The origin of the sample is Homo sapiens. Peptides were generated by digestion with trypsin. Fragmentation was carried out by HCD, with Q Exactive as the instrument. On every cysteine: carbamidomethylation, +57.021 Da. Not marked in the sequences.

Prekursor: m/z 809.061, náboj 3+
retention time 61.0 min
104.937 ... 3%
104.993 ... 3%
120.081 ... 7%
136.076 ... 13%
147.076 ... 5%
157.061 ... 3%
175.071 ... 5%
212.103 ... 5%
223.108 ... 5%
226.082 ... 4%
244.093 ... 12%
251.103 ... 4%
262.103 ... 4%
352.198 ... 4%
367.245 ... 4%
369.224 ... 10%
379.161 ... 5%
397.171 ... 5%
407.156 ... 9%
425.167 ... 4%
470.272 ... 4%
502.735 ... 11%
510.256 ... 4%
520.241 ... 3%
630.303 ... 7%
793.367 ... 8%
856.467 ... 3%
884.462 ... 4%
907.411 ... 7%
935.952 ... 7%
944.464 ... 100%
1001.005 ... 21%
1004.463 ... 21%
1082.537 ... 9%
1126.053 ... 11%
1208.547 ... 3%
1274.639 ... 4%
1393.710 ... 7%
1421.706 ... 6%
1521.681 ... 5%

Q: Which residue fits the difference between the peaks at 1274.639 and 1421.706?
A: Gap: 147.067 | Match: phenylalanine (F) | Residue mass: 147.068

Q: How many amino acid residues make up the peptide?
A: The peptide is 21 residues long.

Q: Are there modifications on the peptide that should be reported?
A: Nope.

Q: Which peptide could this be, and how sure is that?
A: SSSYLPLRPSEGFPNYCTPPR, probability 99%

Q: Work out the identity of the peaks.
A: 120.081 Imm-F, 136.076 Imm-Y, 147.076 a(2), 157.061 b(2)-H2O, 175.071 b(2), 212.103 internal-PN, 223.108 internal-SY-CO, 244.093 b(3)-H2O, 251.103 internal-SY, 262.103 b(3), 352.198 y(3)-NH3, 367.245 internal-PLR, 369.224 y(3), 397.171 a(4), 407.156 b(4)-H2O, 425.167 b(4), 470.272 y(4), 502.735 y(8)(2+), 520.241 b(5)-H2O, 630.303 y(5), 793.367 y(6), 907.411 y(7), 935.952 y(16)-NH3(2+), 944.464 y(16)(2+), 1001.005 y(17)(2+), 1004.463 y(8), 1082.537 y(18)(2+), 1126.053 y(19)(2+), 1208.547 y(10), 1274.639 b(12), 1393.710 a(13), 1421.706 b(13), 1521.681 y(13)

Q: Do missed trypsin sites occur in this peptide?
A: It has none.

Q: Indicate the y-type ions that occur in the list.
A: y3, y4, y5, y6, y7, y8, y10, y13, y16, y17, y18 and y19.